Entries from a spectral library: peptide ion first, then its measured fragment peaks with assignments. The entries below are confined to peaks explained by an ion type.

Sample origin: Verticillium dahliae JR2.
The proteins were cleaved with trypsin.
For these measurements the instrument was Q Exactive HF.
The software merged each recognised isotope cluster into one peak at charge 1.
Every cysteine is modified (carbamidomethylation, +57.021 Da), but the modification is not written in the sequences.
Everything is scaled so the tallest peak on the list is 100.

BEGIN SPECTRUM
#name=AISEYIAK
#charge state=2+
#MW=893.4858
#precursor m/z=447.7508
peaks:
<peak mz="84.045" i="2"/> immonium E-18, <peak mz="84.081" i="6"/> immonium K-17,
<peak mz="86.097" i="71"/> immonium L/I, <peak mz="129.102" i="11"/> y(1)-18,
<peak mz="130.087" i="4"/> y(1)-17, <peak mz="136.076" i="22"/> immonium Y,
<peak mz="147.113" i="10"/> y(1), <peak mz="157.134" i="100"/> a(2),
<peak mz="185.129" i="13"/> b(2), <peak mz="189.088" i="2"/> int(SE-28),
<peak mz="200.139" i="2"/> y(2)-18, <peak mz="201.122" i="2"/> y(2)-17,
<peak mz="217.081" i="10"/> int(SE), <peak mz="218.150" i="16"/> y(2),
<peak mz="249.159" i="4"/> int(YI-28), <peak mz="277.155" i="2"/> int(YI),
<peak mz="331.233" i="7"/> y(3), <peak mz="380.145" i="27"/> int(SEY),
<peak mz="403.229" i="2"/> y(7)-18^2, <peak mz="493.231" i="5"/> int(ISEY),
<peak mz="494.296" i="7"/> y(4), <peak mz="564.264" i="2"/> b(5),
<peak mz="623.337" i="2"/> y(5), <peak mz="710.371" i="37"/> y(6)
END SPECTRUM
Reliability: 0.99